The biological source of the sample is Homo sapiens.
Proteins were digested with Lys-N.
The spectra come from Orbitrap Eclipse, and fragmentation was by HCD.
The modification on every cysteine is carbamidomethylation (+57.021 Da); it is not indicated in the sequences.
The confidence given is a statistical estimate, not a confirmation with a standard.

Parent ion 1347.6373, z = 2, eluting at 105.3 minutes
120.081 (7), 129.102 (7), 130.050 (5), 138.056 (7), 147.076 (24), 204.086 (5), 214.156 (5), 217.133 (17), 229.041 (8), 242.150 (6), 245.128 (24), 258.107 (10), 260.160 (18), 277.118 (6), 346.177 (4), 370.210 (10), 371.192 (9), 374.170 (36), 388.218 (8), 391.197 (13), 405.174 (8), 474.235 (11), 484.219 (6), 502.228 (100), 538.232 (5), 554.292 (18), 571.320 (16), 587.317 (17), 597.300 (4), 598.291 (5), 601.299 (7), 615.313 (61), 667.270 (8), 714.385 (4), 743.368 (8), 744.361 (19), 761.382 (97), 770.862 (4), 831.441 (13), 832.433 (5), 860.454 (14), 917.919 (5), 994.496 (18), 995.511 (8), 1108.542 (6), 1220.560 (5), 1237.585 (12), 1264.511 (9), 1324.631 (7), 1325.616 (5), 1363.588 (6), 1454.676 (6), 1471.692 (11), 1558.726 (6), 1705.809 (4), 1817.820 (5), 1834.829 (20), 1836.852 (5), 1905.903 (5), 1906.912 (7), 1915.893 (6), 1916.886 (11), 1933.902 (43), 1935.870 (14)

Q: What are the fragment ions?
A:
ion	m/z
imm(F)	120.081
y_1-NH3	130.050
y_1	147.076
internal PF-CO	217.133
y_2-H2O	242.150
internal PF	245.128
internal EQ	258.107
y_2	260.160
internal FE	277.118
y_3-H2O	370.210
y_3-NH3	371.192
internal PFE	374.170
y_3	388.218
internal FEQ	405.174
internal PFEQ	502.228
internal NPYY	538.232
b_5-NH3	554.292
b_5	571.320
internal PFEQI	615.313
internal PYYNE	667.270
y_6-H2O	743.368
y_6-NH3	744.361
y_6	761.382
b_13-H2O++	770.862
b_7	831.441
y_7	860.454
b_15++	917.919
b_8	994.496
b_9	1108.542
b_10-NH3	1220.560
b_10	1237.585
b_11	1324.631
b_12-NH3	1454.676
b_12	1471.692
b_13	1558.726
b_14	1705.809
b_15-NH3	1817.820
b_15	1834.829
a_16	1905.903
a_16 isotope	1906.912
b_16-H2O	1915.893
b_16-NH3	1916.886
b_16	1933.902

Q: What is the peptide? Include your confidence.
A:
- KNTLNPYYNESFSFEVPFEQIQ - secure

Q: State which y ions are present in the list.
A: y1, y2, y3, y6 and y7.

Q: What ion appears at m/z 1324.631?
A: The identity of the m/z 1324.631 peak is b_11: the first 11 residues (KNTLNPYYNES), charge 1+.